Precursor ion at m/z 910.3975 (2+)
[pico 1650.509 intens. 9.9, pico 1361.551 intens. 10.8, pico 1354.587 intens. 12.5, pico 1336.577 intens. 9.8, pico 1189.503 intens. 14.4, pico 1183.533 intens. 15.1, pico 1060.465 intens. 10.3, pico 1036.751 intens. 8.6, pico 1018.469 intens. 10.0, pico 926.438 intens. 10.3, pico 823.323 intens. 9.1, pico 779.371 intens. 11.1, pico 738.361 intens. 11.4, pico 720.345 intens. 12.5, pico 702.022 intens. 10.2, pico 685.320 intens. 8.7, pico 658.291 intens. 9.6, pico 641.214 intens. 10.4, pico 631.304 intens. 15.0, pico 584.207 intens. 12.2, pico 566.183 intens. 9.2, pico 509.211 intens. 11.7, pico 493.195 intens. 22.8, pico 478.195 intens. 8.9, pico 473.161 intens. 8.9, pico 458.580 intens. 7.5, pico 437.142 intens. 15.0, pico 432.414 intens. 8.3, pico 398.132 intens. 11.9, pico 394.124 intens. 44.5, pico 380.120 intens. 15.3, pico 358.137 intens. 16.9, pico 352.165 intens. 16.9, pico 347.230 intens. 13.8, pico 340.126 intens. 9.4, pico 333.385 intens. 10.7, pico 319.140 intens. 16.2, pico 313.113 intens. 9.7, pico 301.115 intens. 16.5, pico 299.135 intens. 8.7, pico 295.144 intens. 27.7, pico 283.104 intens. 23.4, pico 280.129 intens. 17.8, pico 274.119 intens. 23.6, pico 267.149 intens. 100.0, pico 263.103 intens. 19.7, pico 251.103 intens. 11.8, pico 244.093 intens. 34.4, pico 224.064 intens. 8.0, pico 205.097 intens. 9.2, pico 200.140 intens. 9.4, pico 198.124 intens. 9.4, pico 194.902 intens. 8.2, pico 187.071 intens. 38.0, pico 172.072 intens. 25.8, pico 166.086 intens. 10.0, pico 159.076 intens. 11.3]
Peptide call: FFGNSKGTSAGEGGGEGNF (confidence 0.99)
Calculated monoisotopic mass: 1818.7809 Da
Error: -0.3 ppm
Matched intensity: 43%
Bonds covered: 8 of 18
Taxon: Caenorhabditis elegans
Order not shown by the fragments: N4-G7, T8-S9, G11-E12, G13-G17
Peak assignments: y1 +F (166.086) | y2 +N (280.129) | y9 (823.323) | b2 +FF (295.144) | b3 +G (352.165) | b7 (738.361) | b9 +TS (926.438) | b12 +AGE (1183.533) | y2-NH3 (263.103) | y3-H2O (319.140) | b7-H2O (720.345) | a2 (267.149) | int(GGG) (172.072) | int(GEG) (244.093) | int(EGN-H2O) (283.104) | int(EGN) (301.115) | int(GEGN) (358.137)

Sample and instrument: The sample derives from Caenorhabditis elegans. Conditions of this sample: strain: syp-4::ha(ie29); gfp::cosa-1(meIs8); genotype: HA-tagged SYP-4, GFP-tagged COSA-1; material: meiotic nuclei from germline; time: young adult (48 hours after L1); medium: peptone-enriched nematode growth medium with E. coli OP50; treatment: bait: anti-HA antibody (SYP-4::HA); extract: anti-HA immunoprecipitation, in-gel digestion. Enzyme: chymotrypsin.